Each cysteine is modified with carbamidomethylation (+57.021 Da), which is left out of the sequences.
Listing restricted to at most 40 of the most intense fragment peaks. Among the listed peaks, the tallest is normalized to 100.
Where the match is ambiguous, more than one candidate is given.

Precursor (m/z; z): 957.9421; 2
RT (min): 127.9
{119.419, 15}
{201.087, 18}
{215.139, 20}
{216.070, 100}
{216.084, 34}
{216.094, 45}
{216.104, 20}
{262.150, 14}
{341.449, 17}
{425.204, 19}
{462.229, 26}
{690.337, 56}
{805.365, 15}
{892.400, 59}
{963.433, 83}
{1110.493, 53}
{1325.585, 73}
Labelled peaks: {"201.087": "int. EA", "215.139": "a2", "262.150": "y2", "425.204": "b4-H2O", "462.229": "y4", "690.337": "y6", "805.365": "b7", "892.400": "y8", "963.433": "y9", "1110.493": "b10", "1325.585": "y12"}
Top candidate: ELEAFSQFASDLDEASR 99%
Mods: none
Precursor mass error: +2.8 ppm
Cleavages seen: 8 of 16
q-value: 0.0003
Source protein: ATP synthase subunit alpha (atpA, B9L7Y5)

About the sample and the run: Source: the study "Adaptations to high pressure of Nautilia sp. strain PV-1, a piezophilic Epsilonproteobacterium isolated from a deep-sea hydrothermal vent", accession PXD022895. Derived from Nautilia sp. PV-1. Sample details: strain: PV-1; material: cells; genome: NZ_CP026530. Enzymatic digestion was performed using trypsin. Acquisition was done on Q Exactive HF.